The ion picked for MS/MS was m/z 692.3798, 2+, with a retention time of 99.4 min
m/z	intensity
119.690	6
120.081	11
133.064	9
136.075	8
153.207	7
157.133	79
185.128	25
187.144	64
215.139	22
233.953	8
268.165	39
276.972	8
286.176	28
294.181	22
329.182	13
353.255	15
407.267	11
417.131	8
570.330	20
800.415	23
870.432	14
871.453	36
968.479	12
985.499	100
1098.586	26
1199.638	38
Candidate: AITINATEYIFK
Probability correct: 99%
Lower-ranked matches: none close
Elemental formula: C65H102N14O19; Monoisotopic mass: 1382.7446 Da; Precursor error: +0.3 ppm; Matched intensity: 89%; Bond coverage: 8 of 11; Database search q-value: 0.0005; Neutral mass: 1382.745 Da
Interpreted peaks: 985.50 [y8]; 157.13 [a2]; 187.14 [int. IT-CO]; 268.17 [b3-H2O]; 1199.64 [y10]; 871.45 [y7]; 286.18 [b3]; 1098.59 [y9]; 185.13 [b2]; 800.42 [y6]; 215.14 [int. IT]; 294.18 [y2]; 570.33 [y4]; 329.18 [int. TIN]; 968.48 [y8-NH3]; 120.08 [imm F]; 407.27 [y3]; 136.08 [imm Y]

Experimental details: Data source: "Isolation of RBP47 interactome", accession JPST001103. The analysed material came from Arabidopsis thaliana. Sample conditions: material: leaf; extract: anti-GFP immunoprecipitate, on-bead tryptic digest. Cleaved with trypsin. The data come from LTQ Orbitrap.